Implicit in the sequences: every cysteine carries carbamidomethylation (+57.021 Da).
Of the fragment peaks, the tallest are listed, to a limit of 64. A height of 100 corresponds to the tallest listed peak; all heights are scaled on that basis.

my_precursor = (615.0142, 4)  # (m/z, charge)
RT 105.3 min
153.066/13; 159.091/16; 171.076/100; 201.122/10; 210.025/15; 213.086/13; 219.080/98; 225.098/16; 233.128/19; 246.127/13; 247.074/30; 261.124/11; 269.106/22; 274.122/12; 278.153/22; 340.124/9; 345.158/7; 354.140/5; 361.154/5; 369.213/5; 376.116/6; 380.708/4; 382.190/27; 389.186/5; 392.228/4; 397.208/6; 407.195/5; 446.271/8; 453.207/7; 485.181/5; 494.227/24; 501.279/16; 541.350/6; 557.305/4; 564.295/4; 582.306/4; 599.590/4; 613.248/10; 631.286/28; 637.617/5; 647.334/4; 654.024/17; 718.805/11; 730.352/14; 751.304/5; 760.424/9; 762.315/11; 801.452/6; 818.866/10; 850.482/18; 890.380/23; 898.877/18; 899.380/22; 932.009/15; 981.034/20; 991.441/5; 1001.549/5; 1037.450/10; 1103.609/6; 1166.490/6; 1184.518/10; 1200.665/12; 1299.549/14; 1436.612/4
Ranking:
#1 DMETALCLSHDFFCVHSEMK | almost certain
PTMs: only the fixed ones
Chemical formula: C104H157N27O34S4
Theoretical neutral mass: 2456.0269 Da
Precursor error: +0.3 ppm
Backbone bonds with an ion: 15 of 19
Order taken from the database: D1-M2, T4-L6, M19-K20
Peak annotations:
a_2 219.080
b_2 247.074
y_5 631.286
y_4 494.227
y_7 890.380
y_14++ M+1 899.380
y_2 278.153
y_14++ 898.877
SH internal 225.098
y_6 730.352
y_10 1299.549
LC-CO internal 246.127
LC internal 274.122
y_11++ 718.805
y_2-NH3 261.124
y_12++ 762.315
y_9 1184.518
LS internal 201.122
y_8 1037.450
y_13++ 818.866
SHD internal 340.124
ALC internal 345.158
LSHD internal 453.207
b_3 376.116
CLS internal 361.154
HSEM internal 485.181
HSE internal 354.140
y_3-H2O 389.186
y_3 407.195
y_14+++ 599.590
y_11 1436.612

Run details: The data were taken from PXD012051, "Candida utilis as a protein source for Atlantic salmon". Sample origin: Salmo salar. The sample: material: blood plasma. Peptides were produced with trypsin as the protease. Analysis was carried out on Q Exactive.